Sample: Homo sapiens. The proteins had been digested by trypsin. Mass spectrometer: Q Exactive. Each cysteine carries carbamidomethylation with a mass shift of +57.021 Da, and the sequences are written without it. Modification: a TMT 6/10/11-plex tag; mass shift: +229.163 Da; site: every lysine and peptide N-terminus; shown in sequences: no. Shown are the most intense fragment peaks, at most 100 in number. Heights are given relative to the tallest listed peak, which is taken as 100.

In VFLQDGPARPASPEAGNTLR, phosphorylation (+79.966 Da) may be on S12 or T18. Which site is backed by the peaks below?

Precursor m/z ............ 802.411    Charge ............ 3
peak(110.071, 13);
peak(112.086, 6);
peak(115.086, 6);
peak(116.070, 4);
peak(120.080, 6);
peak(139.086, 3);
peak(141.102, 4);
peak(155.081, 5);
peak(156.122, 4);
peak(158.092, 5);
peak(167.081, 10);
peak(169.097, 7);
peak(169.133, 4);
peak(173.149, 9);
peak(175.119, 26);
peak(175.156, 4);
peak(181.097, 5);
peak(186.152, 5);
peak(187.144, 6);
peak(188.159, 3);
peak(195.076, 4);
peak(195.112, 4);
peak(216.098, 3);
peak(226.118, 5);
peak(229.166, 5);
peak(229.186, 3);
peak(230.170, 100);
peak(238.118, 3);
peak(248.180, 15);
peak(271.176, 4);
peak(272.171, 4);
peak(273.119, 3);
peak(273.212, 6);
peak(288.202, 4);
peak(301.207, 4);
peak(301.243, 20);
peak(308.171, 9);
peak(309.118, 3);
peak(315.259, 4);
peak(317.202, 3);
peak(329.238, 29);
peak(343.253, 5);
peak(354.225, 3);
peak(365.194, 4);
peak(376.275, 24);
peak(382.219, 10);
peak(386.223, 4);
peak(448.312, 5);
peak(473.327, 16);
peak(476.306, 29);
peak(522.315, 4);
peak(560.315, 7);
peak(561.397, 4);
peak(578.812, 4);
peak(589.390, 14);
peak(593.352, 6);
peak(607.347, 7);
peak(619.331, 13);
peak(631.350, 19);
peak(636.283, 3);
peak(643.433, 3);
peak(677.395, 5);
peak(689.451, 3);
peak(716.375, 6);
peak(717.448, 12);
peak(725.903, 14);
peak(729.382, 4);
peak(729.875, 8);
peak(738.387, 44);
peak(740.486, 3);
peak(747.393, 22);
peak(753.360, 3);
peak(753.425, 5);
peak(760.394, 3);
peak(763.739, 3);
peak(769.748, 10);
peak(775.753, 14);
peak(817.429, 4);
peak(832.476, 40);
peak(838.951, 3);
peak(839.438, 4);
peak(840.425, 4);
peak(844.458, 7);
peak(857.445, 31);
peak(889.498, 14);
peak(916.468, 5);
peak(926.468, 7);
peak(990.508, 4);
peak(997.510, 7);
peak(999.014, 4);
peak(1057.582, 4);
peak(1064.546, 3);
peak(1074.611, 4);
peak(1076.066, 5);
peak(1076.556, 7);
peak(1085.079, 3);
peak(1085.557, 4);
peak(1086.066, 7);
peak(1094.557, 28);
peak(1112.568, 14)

There is a fit between y5+ at 560.315, y6+ at 631.350 and y8+ at 857.445 and S12, and none between y5+ at 560.315, y6+ at 631.350 and y8+ at 857.445 and T18. The position is S12, as in VFLQDGPARPAS(+79.97)PEAGNTLR.

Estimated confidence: 99%
Assignments: 112.086 -> immonium R-NH3, 120.080 -> immonium F, 141.102 -> internal-PA-CO, 155.081 -> internal-GP, 158.092 -> y1-NH3+, 169.097 -> internal-PA, 175.119 -> y1+, 216.098 -> internal-NT, 226.118 -> internal-GPA, 230.170 -> intact tag, 271.176 -> y2-NH3+, 273.119 -> internal-GNT, 288.202 -> y2+, 301.243 -> a1+, 329.238 -> b1+, 382.219 -> internal-GPAR, 448.312 -> a2+, 476.306 -> b2+, 560.315 -> y5+, 561.397 -> a3+, 589.390 -> b3+, 607.347 -> b9++, 631.350 -> y6+, 689.451 -> a4+, 717.448 -> b4+, 725.903 -> b12-H3PO4++, 738.387 -> y15-H3PO4++, 760.394 -> y7+, 769.748 -> p-H3PO4+++, 832.476 -> b5+, 838.951 -> b14-H3PO4++, 839.438 -> y8-H2O+, 840.425 -> y8-NH3+, 857.445 -> y8+, 889.498 -> b6+, 916.468 -> y18-H3PO4++, 926.468 -> y9-H3PO4+, 997.510 -> y10-H3PO4+, 1057.582 -> b8+, 1094.557 -> y11-H3PO4+